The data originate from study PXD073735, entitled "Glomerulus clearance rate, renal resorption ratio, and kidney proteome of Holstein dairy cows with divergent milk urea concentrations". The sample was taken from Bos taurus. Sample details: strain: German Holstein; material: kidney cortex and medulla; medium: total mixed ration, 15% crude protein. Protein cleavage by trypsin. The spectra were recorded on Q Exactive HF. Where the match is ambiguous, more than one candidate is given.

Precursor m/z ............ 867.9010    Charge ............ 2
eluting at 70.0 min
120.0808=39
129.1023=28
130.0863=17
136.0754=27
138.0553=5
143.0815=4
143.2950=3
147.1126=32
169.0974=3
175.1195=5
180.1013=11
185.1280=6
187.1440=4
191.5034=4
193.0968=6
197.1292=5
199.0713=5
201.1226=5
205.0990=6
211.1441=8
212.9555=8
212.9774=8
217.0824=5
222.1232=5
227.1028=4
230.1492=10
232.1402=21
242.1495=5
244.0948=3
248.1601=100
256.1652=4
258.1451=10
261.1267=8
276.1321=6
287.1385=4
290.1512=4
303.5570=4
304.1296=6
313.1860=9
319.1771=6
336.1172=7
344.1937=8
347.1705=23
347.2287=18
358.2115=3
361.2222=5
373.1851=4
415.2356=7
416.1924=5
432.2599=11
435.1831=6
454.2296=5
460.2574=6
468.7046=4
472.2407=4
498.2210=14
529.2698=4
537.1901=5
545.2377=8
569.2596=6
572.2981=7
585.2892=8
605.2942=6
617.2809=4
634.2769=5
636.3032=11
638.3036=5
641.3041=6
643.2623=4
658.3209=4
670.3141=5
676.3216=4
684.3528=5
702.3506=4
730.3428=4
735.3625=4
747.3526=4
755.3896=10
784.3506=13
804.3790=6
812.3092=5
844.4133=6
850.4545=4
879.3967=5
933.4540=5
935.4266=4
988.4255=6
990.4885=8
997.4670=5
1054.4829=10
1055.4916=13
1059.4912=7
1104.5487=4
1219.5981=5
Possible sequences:
1. AAFGLSEAGFNTAC[Trioxidation]VTK (prob. 90%)
PTMs: trioxidation on C14
Mass error: -3.2 ppm
Intensity explained: 52%
Backbone bonds with an ion: 14 of 16
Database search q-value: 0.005
Source protein: Succinate dehydrogenase [ubiquinone] flavoprotein subunit, mitochondrial (SDHA, P31039)
Protein positions: 77-93
Measured neutral mass: 1733.787 Da
Order not shown by the fragments: S6-E7
Fragment ions: {"120.0808": "Imm-F", "129.1023": "y1-18", "130.0863": "y1-17", "143.0815": "b2", "147.1126": "y1", "199.0713": "SE-18 internal", "201.1226": "LS internal", "205.0990": "FG internal", "217.0824": "SE internal", "230.1492": "y2-18", "248.1601": "y2", "258.1451": "GLS internal", "276.1321": "AFG internal", "290.1512": "b3", "319.1771": "a4", "347.1705": "b4", "347.2287": "y3", "432.2599": "a5", "460.2574": "b5", "498.2210": "y4", "529.2698": "b6-18", "569.2596": "y5", "658.3209": "b7-18", "670.3141": "y6", "676.3216": "b7", "747.3526": "b8", "784.3506": "y7", "804.3790": "b9", "933.4540": "b10-18", "988.4255": "y9", "1059.4912": "y10", "1219.5981": "b13-18"}